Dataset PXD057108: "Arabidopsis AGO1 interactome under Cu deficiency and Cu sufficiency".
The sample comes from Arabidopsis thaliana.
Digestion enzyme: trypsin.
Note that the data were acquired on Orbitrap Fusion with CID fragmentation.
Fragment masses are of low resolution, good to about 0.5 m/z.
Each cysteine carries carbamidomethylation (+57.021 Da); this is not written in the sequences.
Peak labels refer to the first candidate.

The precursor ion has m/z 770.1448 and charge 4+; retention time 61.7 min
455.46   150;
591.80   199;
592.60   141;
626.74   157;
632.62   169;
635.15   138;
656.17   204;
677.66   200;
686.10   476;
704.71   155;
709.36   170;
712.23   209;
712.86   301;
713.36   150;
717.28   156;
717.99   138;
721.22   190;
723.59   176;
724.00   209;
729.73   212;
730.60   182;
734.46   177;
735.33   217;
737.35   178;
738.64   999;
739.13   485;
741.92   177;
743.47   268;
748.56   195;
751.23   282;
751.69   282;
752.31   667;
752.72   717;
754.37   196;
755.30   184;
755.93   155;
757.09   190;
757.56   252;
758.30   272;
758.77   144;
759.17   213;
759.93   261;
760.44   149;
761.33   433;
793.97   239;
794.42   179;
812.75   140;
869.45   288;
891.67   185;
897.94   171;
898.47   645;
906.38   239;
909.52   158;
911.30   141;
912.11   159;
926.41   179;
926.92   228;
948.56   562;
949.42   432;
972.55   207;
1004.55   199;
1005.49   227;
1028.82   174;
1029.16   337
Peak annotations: {"y14 2+": 812.75, "y15 2+ +N": 869.45, "y16 2+ +G": 897.94, "y17 2+ +T": 948.56, "y18 2+ +C": 1028.82, "y18 3+": 686.10, "b8": 909.52, "b8 2+": 455.46, "b9-H2O": 1004.55}
Candidate sequences: {"EENARVPIICTGNDFSTLYAPLIRDGR": "90%"}
Calculated mass: 3076.5400 Da | Explained intensity: 14% | Cleavages seen: 6 of 26 | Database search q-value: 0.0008 | Residues the ladder does not order: E1-I8, D14-R27